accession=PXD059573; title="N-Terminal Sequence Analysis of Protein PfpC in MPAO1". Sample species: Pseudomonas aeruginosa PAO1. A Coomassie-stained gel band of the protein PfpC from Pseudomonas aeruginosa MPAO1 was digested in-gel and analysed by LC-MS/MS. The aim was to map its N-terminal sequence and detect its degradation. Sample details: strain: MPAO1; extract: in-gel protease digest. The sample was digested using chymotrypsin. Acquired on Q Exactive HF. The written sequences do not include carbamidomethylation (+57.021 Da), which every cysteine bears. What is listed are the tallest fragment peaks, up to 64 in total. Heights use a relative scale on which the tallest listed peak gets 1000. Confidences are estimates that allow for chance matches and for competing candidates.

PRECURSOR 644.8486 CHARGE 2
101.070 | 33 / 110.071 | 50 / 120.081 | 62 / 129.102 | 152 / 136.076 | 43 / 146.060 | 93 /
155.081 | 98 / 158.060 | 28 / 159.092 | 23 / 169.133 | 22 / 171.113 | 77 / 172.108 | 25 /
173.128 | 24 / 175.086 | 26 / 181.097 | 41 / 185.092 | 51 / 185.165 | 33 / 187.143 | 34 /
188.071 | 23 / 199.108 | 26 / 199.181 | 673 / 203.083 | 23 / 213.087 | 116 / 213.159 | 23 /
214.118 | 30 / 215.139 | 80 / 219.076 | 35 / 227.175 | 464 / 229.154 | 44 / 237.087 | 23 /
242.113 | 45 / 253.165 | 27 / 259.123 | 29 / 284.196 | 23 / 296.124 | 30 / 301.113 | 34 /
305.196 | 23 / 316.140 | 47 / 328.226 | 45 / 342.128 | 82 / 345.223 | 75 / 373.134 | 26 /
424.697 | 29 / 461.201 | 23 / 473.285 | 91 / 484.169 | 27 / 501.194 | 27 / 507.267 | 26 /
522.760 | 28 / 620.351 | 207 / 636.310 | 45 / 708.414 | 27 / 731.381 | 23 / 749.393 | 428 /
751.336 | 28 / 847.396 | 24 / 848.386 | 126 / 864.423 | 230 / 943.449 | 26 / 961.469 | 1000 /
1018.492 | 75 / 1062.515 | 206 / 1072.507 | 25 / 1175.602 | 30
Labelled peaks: {"345.223": "y3", "473.285": "y4", "620.351": "y5", "749.393": "y6", "864.423": "y7", "961.469": "y8", "1062.515": "y9", "1175.602": "y10", "227.175": "b2", "328.226": "b3", "731.381": "y6-H2O", "847.396": "y7-NH3", "943.449": "y8-H2O", "522.760": "y9-H2O^2+", "199.181": "a2", "171.113": "internal-TP-CO", "181.097": "internal-TP-H2O", "185.092": "internal-PD-CO", "187.143": "internal-LT-CO", "199.108": "internal-TP", "213.087": "internal-PD", "215.139": "internal-LT", "342.128": "internal-PDE", "101.070": "imm(Q)", "120.081": "imm(F)"}
Leading candidate: ILTPDEFQGRL
P(correct): 0.99
PTMs: none | Molecular formula: C58H93N15O18 | Monoisotopic mass: 1287.6823 Da | Cleavages seen: 8 of 10 | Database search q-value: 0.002 | Protein match: Ketol-acid reductoisomerase (NADP(+)) (ilvC, Q9HVA2) | Location: 78-88 | Protein's organism: Pseudomonas aeruginosa | Observed mass: 1287.683 Da | Termini: one end was not made by the enzyme